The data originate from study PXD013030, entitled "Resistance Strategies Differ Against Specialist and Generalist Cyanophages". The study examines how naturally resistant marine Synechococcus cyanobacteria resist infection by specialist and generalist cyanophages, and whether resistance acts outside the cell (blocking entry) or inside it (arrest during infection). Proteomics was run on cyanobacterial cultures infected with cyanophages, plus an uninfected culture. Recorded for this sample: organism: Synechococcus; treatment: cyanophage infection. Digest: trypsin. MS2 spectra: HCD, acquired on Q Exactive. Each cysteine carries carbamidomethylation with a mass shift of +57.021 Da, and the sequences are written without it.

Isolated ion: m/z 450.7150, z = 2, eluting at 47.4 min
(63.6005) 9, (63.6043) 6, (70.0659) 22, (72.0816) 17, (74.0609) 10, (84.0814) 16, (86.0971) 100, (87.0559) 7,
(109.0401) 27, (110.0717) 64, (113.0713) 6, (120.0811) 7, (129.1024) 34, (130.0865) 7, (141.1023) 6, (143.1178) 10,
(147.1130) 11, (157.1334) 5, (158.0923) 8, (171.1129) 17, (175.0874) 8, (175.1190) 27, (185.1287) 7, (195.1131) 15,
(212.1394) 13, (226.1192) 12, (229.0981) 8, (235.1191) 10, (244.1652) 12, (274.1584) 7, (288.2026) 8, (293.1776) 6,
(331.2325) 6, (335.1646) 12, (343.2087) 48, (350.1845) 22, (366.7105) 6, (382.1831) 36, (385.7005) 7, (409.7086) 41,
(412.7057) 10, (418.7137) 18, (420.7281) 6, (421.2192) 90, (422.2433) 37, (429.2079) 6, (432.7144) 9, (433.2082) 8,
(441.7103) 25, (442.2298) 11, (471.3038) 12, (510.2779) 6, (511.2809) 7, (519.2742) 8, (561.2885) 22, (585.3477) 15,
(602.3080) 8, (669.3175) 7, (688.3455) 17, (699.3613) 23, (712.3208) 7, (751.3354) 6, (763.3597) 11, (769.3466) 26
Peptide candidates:
  HPM(ox)ACLR, 99%
PTMs: oxidation on M3; Chemical formula: C36H61N13O10S2; Mass error: +5.4 ppm; Intensity explained: 36%; Cleavages seen: 5 of 6; Neutral mass: 899.415 Da; Residues the ladder does not order: A4-C5
Explained peaks: imm P = 70.0659 | imm L/I = 86.0971 | imm H = 110.0717 | y_1-17 = 158.0923 | y_1 = 175.1190 | b_2 = 235.1191 | y_2 = 288.2026 | y_6-64^2 = 350.1845 | y_6^2 = 382.1831 | parent-64^2 = 418.7137 | parent-18^2 = 441.7103 | y_4 = 519.2742 | y_5-64 = 602.3080 | y_6-64 = 699.3613 | y_6 = 763.3597